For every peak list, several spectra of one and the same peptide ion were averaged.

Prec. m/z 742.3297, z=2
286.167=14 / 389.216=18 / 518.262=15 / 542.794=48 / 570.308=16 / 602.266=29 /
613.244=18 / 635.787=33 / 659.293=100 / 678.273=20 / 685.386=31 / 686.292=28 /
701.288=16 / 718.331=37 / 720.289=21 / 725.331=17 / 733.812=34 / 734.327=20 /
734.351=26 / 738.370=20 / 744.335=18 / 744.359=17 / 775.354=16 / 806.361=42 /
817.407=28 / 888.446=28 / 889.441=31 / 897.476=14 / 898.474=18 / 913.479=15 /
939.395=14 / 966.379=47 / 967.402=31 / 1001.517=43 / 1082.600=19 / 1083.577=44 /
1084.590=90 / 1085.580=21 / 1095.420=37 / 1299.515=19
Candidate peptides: {"LAGFEC(cam)FGGPEDGK": "99%"}
Chemical formula: C65H94N16O22S
Theoretical neutral mass: 1482.6449 Da
Bonds covered: 7 of 13
Order taken from the database: L1-A2, G3-F4, P10-K14
Assignments: 389.216 is b4; 518.262 is b5; 602.266 is y6; 613.244 is y11-17^2; 659.293 is y7; 678.273 is b6; 733.812 is precursor-17^2; 806.361 is y8; 939.395 is b9; 966.379 is y9; 1095.420 is y10; 1299.515 is y12

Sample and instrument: The sample material stems from Zea mays. Fragmentation type: CID.